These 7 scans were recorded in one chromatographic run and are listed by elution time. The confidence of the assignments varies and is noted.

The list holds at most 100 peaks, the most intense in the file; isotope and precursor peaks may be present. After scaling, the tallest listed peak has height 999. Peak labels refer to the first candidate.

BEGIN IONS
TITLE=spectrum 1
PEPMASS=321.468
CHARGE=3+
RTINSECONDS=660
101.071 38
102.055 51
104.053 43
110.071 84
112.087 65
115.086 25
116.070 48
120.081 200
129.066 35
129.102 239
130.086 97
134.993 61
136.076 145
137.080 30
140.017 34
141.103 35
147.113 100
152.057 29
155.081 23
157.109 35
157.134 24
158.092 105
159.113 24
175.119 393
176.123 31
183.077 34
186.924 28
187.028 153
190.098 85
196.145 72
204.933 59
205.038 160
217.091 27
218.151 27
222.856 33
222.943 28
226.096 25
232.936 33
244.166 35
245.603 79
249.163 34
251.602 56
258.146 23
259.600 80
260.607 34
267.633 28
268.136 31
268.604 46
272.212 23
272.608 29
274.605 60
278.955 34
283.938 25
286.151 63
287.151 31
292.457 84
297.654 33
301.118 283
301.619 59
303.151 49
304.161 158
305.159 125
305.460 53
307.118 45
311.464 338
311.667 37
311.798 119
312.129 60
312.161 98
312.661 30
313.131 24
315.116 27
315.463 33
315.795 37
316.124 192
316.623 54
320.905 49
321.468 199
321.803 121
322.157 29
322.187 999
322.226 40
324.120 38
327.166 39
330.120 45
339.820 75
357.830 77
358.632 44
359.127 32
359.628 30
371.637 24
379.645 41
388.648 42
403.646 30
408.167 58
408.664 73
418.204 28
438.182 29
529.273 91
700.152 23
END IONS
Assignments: y1 at 175.119; y2 at 304.161; y5^2 at 307.118; y6^2 at 388.648; y7^2 at 438.182; y7^3 at 292.457; y1-18 at 157.109; y1-17 at 158.092; y2-18 at 286.151; y6-18^2 at 379.645; a2 at 159.113; p-18^3 at 315.463; p-17^3 at 315.795; p^3 at 321.468; immonium E at 102.055; immonium R-17 at 112.087; immonium Y at 136.076; immonium Y iso1 at 137.080; y1 iso1 at 176.123; p^3 iso1 at 321.803
ID: SVYAAEER and a calcium ion in place of two protons (+37.947 Da), position not fixed by the fragments - 0.90

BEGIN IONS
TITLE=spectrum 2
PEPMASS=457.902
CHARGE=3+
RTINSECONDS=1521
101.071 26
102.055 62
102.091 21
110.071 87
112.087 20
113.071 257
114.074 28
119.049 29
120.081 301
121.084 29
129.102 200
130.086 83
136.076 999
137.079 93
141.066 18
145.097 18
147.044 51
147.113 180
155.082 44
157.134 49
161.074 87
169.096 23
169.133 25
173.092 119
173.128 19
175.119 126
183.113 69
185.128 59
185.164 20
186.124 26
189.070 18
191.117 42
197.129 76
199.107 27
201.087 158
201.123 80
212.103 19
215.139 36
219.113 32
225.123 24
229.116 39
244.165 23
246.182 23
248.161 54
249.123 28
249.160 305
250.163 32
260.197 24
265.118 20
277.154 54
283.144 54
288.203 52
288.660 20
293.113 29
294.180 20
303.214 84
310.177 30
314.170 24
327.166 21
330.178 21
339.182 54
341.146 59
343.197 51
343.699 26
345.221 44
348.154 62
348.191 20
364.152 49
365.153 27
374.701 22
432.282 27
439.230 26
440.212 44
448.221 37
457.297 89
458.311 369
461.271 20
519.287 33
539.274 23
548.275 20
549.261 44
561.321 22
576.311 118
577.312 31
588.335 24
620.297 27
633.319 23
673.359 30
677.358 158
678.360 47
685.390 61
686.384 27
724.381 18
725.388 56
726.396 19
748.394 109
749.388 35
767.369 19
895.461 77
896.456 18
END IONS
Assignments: no ion series assigned
ID: no confident match

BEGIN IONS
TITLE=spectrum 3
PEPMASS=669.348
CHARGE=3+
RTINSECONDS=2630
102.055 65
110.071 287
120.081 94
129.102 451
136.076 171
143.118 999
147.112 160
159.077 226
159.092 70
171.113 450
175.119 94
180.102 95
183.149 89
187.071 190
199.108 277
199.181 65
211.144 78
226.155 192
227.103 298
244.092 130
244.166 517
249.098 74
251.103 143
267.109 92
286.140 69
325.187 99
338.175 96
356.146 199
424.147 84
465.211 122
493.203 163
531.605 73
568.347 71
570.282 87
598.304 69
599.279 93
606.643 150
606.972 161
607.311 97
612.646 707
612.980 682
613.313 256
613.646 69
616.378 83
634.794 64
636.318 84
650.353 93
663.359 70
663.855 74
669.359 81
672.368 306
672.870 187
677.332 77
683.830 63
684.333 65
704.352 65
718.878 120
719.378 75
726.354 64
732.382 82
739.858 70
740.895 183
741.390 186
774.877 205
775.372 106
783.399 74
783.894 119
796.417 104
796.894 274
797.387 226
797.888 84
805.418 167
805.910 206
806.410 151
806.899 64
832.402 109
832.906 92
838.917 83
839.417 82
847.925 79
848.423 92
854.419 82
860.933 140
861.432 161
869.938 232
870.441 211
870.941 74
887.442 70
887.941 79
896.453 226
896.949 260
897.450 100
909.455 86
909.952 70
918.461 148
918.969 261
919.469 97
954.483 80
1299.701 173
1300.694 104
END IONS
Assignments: y1 at 147.112; y2 at 244.166; y5 at 568.347; y12^2 at 672.368; y13^2 at 740.895; y14^2 at 805.418; y15^2 at 869.938; y16^2 at 918.461; y16^3 at 612.646; b2 at 171.113; b12^2 at 684.333; y1-18 at 129.102; y2-18 at 226.155; y12-18^2 at 663.359; y12-17^2 at 663.855; y13-17^2 at 732.382; y14-18^2 at 796.417; y14-17^2 at 796.894; y15-18^2 at 860.933; y16-18^2 at 909.455; a2 at 143.118; PLN internal at 325.187; PEE internal at 356.146; PEEH internal at 493.203; immonium E at 102.055; immonium H at 110.071; y16^3 iso1 at 612.980; y16^3 iso2 at 613.313; y16^3 iso3 at 613.646; y12^2 iso1 at 672.870; y13^2 iso1 at 741.390; y15-18^2 iso1 at 861.432; y15^2 iso1 at 870.441; y15^2 iso2 at 870.941; y16-18^2 iso1 at 909.952; y16^2 iso1 at 918.969; y16^2 iso2 at 919.469
ID: VAPEEHPILLTEAPLNPK plus a calcium ion in place of two protons (+37.947 Da), site not determined - 0.90

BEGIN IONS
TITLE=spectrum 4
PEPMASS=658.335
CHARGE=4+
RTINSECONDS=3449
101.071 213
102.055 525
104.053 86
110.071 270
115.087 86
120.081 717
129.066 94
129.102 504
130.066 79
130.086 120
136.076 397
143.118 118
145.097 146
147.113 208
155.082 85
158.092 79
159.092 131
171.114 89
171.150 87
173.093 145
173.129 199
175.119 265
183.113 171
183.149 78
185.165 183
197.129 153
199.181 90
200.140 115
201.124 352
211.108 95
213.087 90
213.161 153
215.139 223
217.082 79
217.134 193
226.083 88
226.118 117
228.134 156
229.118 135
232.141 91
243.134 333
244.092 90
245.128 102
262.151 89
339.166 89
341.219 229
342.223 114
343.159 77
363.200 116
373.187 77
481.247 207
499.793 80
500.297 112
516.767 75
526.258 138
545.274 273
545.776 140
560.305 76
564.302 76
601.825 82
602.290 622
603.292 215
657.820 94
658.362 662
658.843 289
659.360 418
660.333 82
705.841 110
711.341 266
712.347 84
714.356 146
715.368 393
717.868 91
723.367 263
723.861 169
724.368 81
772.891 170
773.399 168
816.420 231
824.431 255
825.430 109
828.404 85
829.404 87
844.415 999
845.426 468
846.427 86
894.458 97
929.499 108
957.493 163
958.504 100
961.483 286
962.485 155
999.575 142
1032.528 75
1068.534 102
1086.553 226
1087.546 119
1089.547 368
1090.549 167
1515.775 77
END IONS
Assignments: y1 at 175.119; y2 at 262.151; y3 at 363.200; y4 at 526.258; y6 at 711.341; y7 at 824.431; y8 at 961.483; y8^2 at 481.247; y9 at 1032.528; y9^2 at 516.767; y10 at 1089.547; y10^2 at 545.274; y11^2 at 601.825; y13^2 at 723.367; y14^2 at 772.891; b5 at 602.290; b6 at 715.368; b7 at 844.415; b8 at 957.493; b9 at 1086.553; y1-17 at 158.092; y2-17 at 245.128; y13-18^2 at 714.356; y15-18^2 at 828.404; b9-18 at 1068.534; b12-18^2 at 705.841; a7 at 816.420; GA internal at 129.066; LG-28 internal at 143.118; LG internal at 171.114; NL-28 internal at 200.140; EV-28 internal at 201.124; EV-18 internal at 211.108; D[+14.0157]L-28 internal at 215.139; EN-18 internal at 226.083; NL internal at 228.134; EV internal at 229.118; D[+14.0157]L internal at 243.134; EN internal at 244.092; VEN internal at 343.159; immonium Q at 101.071; immonium E at 102.055; immonium H at 110.071; immonium Y at 136.076; y10^2 iso1 at 545.776; b5 iso1 at 603.292; y6 iso1 at 712.347; y14^2 iso1 at 773.399; y7 iso1 at 825.430; b7 iso1 at 845.426; b7 iso2 at 846.427; b8 iso1 at 958.504; y8 iso1 at 962.485; y10 iso1 at 1090.549
ID: RSQTD[+14.0157]LELEVENLGAHLNAYTSR - 0.60; alternatively R[+14.0157]SQTDLELEVENLGAHLNAYTSR - 0.25
Too few site-determining ions to place the modification firmly.

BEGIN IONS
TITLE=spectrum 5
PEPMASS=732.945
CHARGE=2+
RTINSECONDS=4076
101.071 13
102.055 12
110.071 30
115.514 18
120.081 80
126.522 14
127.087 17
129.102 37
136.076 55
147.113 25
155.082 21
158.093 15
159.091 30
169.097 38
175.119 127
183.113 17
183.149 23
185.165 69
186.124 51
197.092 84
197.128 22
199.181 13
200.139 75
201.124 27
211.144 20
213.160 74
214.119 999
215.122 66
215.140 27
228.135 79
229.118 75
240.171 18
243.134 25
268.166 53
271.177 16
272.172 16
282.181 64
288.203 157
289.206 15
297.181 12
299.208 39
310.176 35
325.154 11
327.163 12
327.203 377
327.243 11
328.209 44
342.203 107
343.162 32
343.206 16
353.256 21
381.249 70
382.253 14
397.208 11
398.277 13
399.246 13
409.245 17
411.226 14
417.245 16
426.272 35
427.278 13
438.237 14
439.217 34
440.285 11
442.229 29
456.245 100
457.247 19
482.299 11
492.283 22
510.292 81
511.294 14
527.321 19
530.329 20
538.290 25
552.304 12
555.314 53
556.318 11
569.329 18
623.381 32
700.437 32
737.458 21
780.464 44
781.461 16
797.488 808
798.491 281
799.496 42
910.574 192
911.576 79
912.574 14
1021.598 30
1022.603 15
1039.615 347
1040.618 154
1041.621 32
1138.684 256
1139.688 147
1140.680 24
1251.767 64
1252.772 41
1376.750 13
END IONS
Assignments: y1 at 175.119; y3 at 417.245; y4 at 530.329; y6 at 700.437; y7 at 797.488; y7^2 at 399.246; y8 at 910.574; y9 at 1039.615; y10 at 1138.684; y11 at 1251.767; b2 at 214.119; b3 at 327.203; b4 at 426.272; b5 at 555.314; y1-17 at 158.093; y7-17 at 780.464; y9-18 at 1021.598; b2-17 at 197.092; b3-17 at 310.176; b4-17 at 409.245; b5-17 at 538.290; a2 at 186.124; a3 at 299.208; a4 at 398.277; a5 at 527.321; PG-28 internal at 127.087; PG internal at 155.082; IP-28 internal at 183.149; IV-28 internal at 185.165; NI-28 internal at 200.139; VE-28 internal at 201.124; IP internal at 211.144; IV internal at 213.160; EI-28 internal at 215.140; NI internal at 228.135; VE internal at 229.118; EI internal at 243.134; IPG internal at 268.166; IVE internal at 342.203; IPGI internal at 381.249; EIPG internal at 397.208; NIVE internal at 456.245; PGILE[+14.0157]V internal at 623.381; immonium E at 102.055; b2 iso1 at 215.122; b3 iso1 at 328.209; IVE internal iso1 at 343.206; IPGI internal iso1 at 382.253; b4 iso1 at 427.278; NIVE internal iso1 at 457.247; b5 iso1 at 556.318; y7-17 iso1 at 781.461; y7 iso1 at 798.491; y7 iso2 at 799.496; y8 iso1 at 911.576; y8 iso2 at 912.574; y9-18 iso1 at 1022.603; y9 iso1 at 1040.618; y9 iso2 at 1041.621; y10 iso1 at 1139.688; y11 iso1 at 1252.772
ID: VNIVEIPGILE[+14.0157]VR - 0.60

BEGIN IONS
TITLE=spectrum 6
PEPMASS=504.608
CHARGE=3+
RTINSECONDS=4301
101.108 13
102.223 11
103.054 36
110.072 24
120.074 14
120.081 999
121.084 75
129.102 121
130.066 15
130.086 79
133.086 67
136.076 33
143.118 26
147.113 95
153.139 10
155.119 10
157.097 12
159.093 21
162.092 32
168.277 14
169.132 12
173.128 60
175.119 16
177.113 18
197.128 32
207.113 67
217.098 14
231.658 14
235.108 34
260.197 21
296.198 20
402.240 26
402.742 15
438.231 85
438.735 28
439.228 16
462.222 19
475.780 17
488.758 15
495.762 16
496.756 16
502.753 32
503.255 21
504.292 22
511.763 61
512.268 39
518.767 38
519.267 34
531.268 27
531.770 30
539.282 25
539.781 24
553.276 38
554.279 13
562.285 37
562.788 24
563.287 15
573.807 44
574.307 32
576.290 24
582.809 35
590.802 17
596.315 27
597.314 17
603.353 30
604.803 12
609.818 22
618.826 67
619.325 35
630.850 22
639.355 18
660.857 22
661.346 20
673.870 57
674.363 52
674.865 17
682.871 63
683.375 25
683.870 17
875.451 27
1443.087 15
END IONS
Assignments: y1 at 147.113; y2 at 260.197; y10^2 at 582.809; y11^2 at 639.355; y12^2 at 682.871; b2 at 235.108; y1-18 at 129.102; y1-17 at 130.086; y10-18^2 at 573.807; y12-18^2 at 673.870; y12-17^2 at 674.363; b2-18 at 217.098; a2 at 207.113; PV-28 internal at 169.132; PV internal at 197.128; PVV internal at 296.198; immonium K at 101.108; immonium F at 120.081; immonium F iso1 at 121.084; y10-18^2 iso1 at 574.307; y12-17^2 iso1 at 674.865; y12^2 iso1 at 683.375; y12^2 iso2 at 683.870
ID: FSIPVVLLDETLK + a calcium ion in place of two protons (+37.947 Da) (site open) - 0.40

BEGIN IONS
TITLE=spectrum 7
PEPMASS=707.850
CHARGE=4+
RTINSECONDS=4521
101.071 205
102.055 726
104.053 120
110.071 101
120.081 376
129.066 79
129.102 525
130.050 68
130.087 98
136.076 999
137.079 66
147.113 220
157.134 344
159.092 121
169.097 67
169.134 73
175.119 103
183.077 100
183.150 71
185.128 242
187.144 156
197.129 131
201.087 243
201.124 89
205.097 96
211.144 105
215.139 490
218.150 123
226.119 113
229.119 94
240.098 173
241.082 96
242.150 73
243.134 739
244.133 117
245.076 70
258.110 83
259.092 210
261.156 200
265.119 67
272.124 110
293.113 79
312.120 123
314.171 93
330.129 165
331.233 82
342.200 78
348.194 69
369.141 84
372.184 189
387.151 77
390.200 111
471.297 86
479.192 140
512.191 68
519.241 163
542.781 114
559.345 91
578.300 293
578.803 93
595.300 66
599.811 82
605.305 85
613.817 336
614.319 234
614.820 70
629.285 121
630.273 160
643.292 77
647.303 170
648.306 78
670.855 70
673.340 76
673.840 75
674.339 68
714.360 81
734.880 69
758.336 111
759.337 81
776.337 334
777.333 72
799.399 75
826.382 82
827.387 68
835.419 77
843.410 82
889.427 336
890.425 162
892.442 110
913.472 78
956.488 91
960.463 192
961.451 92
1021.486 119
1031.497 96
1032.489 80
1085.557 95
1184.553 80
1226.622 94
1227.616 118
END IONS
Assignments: y1 at 147.113; y2 at 261.156; y3 at 390.200; y4 at 519.241; y5 at 647.303; y6 at 776.337; y7 at 889.427; y8 at 960.463; y9 at 1031.497; b2 at 243.134; b3 at 314.171; b6 at 714.360; b7 at 843.410; b8 at 956.488; b9^2 at 542.781; b10^2 at 578.300; b11 at 1226.622; b11^2 at 613.817; b13^2 at 734.880; b14^2 at 799.399; y1-18 at 129.102; y1-17 at 130.087; y2-17 at 244.133; y3-18 at 372.184; y5-18 at 629.285; y5-17 at 630.273; y6-18 at 758.336; b7-17 at 826.382; b11-17^2 at 605.305; a2 at 215.139; AEA internal at 272.124; EEA-18 internal at 312.120; EEA internal at 330.129; EQE-18 internal at 369.141; EQE internal at 387.151; immonium Q at 101.071; immonium E at 102.055; b10^2 iso1 at 578.803; b11^2 iso1 at 614.319; b11^2 iso2 at 614.820; y5 iso1 at 648.306; y6-18 iso1 at 759.337; y6 iso1 at 777.333; b7-17 iso1 at 827.387; y7 iso1 at 890.425; b11 iso1 at 1227.616
ID: LEAE[+14.0157]KD[+14.0157]ELQAALEEAEAALEQEENK - 0.40; alternatively LEAEK[+14.0157]D[+14.0157]ELQAALEEAEAALEQEENK - 0.20; alternatively LEAEKD[+14.0157]E[+14.0157]LQAALEEAEAALEQEENK - 0.10; alternatively LEAE[+14.0157]K[+14.0157]DELQAALEEAEAALEQEENK - 0.10
Too few site-determining ions to place the modification firmly.

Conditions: Peptides were generated by digestion with trypsin. The mass spectrometer used was Q Exactive Plus, with HCD as the fragmentation method.